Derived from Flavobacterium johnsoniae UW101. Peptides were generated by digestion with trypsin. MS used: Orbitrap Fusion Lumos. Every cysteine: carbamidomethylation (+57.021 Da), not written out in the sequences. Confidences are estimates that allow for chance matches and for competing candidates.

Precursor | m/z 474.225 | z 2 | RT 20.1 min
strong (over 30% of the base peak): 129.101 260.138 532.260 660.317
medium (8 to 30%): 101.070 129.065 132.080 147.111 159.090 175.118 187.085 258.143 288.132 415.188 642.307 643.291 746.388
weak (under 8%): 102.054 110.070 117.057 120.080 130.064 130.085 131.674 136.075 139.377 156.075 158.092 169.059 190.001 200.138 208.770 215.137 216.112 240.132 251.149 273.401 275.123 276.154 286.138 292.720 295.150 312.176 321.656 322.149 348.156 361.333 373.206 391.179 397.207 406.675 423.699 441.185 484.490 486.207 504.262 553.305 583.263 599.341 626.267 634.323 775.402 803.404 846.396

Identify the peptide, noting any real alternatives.
TWQGYHR
P(correct): 0.99
Alternative assignments: n/a

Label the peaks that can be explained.
* 175.12 = y1
* 312.18 = y2
* 532.26 = y4
* 660.32 = y5
* 846.40 = y6
* 423.70 = y6(2+)
* 288.13 = b2
* 158.09 = y1-NH3
* 295.15 = y2-NH3
* 643.29 = y5-NH3
* 322.15 = y5-NH3(2+)
* 415.19 = y6-NH3(2+)
* 260.14 = a2
* 486.21 = internal QGYH
* 101.07 = Q immonium
* 110.07 = H immonium
* 136.08 = Y immonium
* 159.09 = W immonium